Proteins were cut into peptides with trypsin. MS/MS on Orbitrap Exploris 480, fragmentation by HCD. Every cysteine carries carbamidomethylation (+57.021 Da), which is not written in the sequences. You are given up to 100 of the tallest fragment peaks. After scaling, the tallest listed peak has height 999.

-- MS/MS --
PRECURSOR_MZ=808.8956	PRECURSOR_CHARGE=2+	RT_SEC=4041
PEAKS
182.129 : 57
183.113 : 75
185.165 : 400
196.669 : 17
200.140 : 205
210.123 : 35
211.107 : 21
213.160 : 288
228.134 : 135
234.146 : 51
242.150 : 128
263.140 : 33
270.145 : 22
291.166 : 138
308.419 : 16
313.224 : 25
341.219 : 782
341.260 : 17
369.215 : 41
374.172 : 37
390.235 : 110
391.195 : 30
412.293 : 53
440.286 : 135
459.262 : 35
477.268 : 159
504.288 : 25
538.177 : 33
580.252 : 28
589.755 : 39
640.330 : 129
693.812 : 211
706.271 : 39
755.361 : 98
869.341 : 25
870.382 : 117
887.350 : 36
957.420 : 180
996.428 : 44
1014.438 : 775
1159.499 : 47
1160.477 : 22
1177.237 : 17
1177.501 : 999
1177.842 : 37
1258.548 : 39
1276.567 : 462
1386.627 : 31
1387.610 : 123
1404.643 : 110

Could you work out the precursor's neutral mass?
Take the m/z, subtract 1.00728, multiply what remains by 2, and you get 1615.777 Da.

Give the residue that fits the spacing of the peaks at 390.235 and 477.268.
The peaks are 87.033 apart, matching serine (S) with residue mass 87.032.

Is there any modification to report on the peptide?
No, there is none to report.

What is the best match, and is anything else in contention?
VIQVYGSDDYSVGSK, high, 99%

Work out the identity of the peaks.
185.165 -> a2 | 200.140 -> int. QV-CO | 213.160 -> b2 | 228.134 -> int. QV | 234.146 -> y2 | 242.150 -> int. IQ | 263.140 -> int. VY | 291.166 -> y3 | 313.224 -> a3 | 341.219 -> b3 | 390.235 -> y4 | 391.195 -> int. QVY | 412.293 -> a4 | 440.286 -> b4 | 459.262 -> y5-H2O | 477.268 -> y5 | 580.252 -> y11-H2O(2+) | 640.330 -> y6 | 693.812 -> y13-H2O(2+) | 755.361 -> y7 | 870.382 -> y8 | 957.420 -> y9 | 996.428 -> y10-H2O | 1014.438 -> y10 | 1159.499 -> y11-H2O | 1160.477 -> y11-NH3 | 1177.501 -> y11 | 1258.548 -> y12-H2O | 1276.567 -> y12 | 1386.627 -> y13-H2O | 1387.610 -> y13-NH3 | 1404.643 -> y13

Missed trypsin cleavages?
The peptide contains none.

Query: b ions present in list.
b2, b3 and b4.